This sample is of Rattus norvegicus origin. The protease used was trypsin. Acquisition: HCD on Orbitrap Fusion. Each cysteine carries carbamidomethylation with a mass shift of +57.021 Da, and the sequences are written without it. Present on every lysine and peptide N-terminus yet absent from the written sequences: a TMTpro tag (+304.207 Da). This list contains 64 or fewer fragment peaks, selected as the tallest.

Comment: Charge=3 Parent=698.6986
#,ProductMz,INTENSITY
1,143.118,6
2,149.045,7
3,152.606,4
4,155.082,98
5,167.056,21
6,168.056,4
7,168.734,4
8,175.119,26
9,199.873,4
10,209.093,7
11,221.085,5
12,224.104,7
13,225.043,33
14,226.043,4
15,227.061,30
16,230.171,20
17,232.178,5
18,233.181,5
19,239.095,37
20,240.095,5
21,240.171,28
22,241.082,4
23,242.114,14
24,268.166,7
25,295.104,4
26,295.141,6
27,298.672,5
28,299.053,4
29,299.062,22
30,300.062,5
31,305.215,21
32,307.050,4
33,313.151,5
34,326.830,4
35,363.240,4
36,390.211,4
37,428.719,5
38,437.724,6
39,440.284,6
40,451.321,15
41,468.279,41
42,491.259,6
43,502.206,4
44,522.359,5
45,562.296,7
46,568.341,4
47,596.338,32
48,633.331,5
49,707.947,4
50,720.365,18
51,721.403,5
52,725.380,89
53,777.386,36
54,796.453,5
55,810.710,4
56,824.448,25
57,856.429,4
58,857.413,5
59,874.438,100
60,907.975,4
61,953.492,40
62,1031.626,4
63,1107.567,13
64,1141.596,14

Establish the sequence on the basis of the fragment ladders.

Converting the precursor at m/z 698.6986 (3+) to neutral mass gives 2093.074 Da.

We read the y series from the C-terminus, starting from water plus a proton (19.018):
y1 175.119: +156.101 = R
y3 390.211: +215.092 = a gap (could be N + T, or Q + S, in either order)
y4 491.259: +101.048 = T
y5 562.296: +71.037 = A
y6 633.331: +71.035 = A
y7 720.365: +87.034 = S
y8 777.386: +57.021 = G
y9 874.438: +97.052 = P
y(n) 1141.596: +267.158 = residues not identified by this step
Mass difference, last y ion to MH+: 952.49 = residues not identified by this step

From a start of one proton (1.007), the b ions read from the N-terminal end:
b1 468.279: +467.272 = Y with the terminal +304.21
b2 596.338: +128.059 = Q
b3 725.380: +129.042 = E
b4 824.448: +99.068 = V
b5 953.492: +129.044 = E
b7 1107.567: +154.075 = a gap (could be G + P, in either order)

b 1107.567 plus y 874.438 differs from the neutral mass plus two protons by 113.08 = L/I

That gives YQEVE[154.075]LPGSAAT[215.092]R; these steps do not settle the rest. Mass does not tell L from I, so L stands for either.

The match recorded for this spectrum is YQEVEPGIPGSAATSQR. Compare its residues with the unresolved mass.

154.075 = PG (calculated 154.074)
215.092 = SQ (calculated 215.091)
Calculated mass 2093.071 Da; observed 2093.074 Da.

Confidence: very high, 99%
Fragment annotation: [(155.082, "internal-PG"), (175.119, "y1"), (224.104, "internal-PGS-H2O"), (242.114, "internal-PGS"), (268.166, "internal-PGI"), (305.215, "tag ion"), (313.151, "internal-PGSA"), (390.211, "y3"), (428.719, "y9-H2O++"), (437.724, "y9++"), (440.284, "a1"), (468.279, "b1"), (491.259, "y4"), (562.296, "y5"), (568.341, "a2"), (596.338, "b2"), (633.331, "y6"), (720.365, "y7"), (725.380, "b3"), (777.386, "y8"), (796.453, "a4"), (824.448, "b4"), (856.429, "y9-H2O"), (857.413, "y9-NH3"), (874.438, "y9"), (953.492, "b5"), (1107.567, "b7"), (1141.596, "y12")]